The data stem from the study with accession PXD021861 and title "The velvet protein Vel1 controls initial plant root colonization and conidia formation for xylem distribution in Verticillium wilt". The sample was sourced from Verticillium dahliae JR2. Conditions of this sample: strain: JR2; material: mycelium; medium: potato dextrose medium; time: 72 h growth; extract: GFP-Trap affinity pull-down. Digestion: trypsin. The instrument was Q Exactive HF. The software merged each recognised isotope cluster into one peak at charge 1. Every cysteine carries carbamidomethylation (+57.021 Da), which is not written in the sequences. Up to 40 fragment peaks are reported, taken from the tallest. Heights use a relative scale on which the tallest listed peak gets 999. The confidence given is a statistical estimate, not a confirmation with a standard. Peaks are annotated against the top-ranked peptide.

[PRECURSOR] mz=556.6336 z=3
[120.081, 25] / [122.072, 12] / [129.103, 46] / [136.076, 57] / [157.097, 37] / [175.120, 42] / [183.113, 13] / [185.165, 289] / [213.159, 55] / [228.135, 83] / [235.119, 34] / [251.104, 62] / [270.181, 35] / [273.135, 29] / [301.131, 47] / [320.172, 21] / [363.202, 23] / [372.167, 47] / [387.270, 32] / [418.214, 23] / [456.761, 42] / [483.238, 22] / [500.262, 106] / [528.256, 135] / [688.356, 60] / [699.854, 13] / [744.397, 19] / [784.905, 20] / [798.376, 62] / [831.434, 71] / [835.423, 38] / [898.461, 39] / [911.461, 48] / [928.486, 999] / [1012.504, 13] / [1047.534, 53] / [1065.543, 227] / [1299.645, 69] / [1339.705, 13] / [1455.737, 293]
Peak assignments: 175.120 -> y1 +R, 387.270 -> y3 +LV, 744.397 -> y6 +NNE, 831.434 -> y7 +S, 928.486 -> y8 +P, 1065.543 -> y9 +H, 1299.645 -> y11 +AY, 699.854 -> y12 2+ +V, 1455.737 -> y13 +G, 784.905 -> y14 2+ +I, 213.159 -> b2 +VI, 270.181 -> b3 +G, 911.461 -> y8-NH3, 1047.534 -> y9-H2O, 185.165 -> a2, 129.103 -> int(GV-CO), 157.097 -> int(GV), 228.135 -> int(GVA), 235.119 -> int(HP), 273.135 -> int(YH-CO), 301.131 -> int(YH), 372.167 -> int(AYH), 136.076 -> imm(Y)
Top candidate: VIGVAYHPSNNELVR
Probability correct: 99%
Calculated mass: 1666.8791 Da
Error: -0.1 ppm
Cleavages seen: 10 of 14
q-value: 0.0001